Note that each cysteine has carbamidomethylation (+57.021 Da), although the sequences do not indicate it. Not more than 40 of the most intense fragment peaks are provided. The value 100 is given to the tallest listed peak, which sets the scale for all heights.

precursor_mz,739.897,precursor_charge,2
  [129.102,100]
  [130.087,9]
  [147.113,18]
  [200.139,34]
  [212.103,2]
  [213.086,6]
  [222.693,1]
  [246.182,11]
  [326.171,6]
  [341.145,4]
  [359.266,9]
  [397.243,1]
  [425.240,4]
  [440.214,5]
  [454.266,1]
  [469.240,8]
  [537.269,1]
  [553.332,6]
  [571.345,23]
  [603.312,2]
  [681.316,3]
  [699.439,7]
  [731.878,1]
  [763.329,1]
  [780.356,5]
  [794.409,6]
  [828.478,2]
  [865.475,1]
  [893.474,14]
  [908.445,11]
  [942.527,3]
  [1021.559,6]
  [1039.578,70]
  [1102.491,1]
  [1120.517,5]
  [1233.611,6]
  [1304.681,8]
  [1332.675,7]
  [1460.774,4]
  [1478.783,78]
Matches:
- [Gln->pyro-Glu]-QEAKPNEKPDLVK	0.99
Explained intensity: 93% | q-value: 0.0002 | Source protein: 40S ribosomal protein S15 (BJF96_g7752, A0A2J8ES41) | Protein positions: 73-85 | Taxon: Verticillium dahliae | Measured neutral mass: 1477.779 Da | Order not shown by the fragments: Q1-K4, P9-D10
Fragment matches: 147.113 -> y1; 246.182 -> y2; 359.266 -> y3; 571.345 -> y5; 699.439 -> y6; 828.478 -> y7; 942.527 -> y8; 1039.578 -> y9; 440.214 -> b4; 537.269 -> b5; 780.356 -> b7; 908.445 -> b8; 1120.517 -> b10; 1233.611 -> b11; 1332.675 -> b12; 129.102 -> y1-18; 130.087 -> y1-17; 553.332 -> y5-18; 1021.559 -> y9-18; 763.329 -> b7-17; 213.086 -> a2; 1304.681 -> a12; 1478.783 -> precursor; 200.139 -> internal AK; 212.103 -> internal PN; 326.171 -> internal PDL; 341.145 -> internal PNE; 425.240 -> internal PDLV; 454.266 -> internal KPDL; 469.240 -> internal KPNE; 681.316 -> internal PNEKPD

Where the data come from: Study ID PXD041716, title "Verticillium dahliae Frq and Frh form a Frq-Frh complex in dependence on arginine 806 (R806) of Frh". Species: Verticillium dahliae JR2. The sample: strain: JR2; material: mycelium; medium: simulated xylem medium; time: 2 days; extract: GFP pull-down eluate. The enzyme used for digestion was trypsin. Instrument: Q Exactive HF. Charge deconvolution was applied to those fragments whose charge was readable.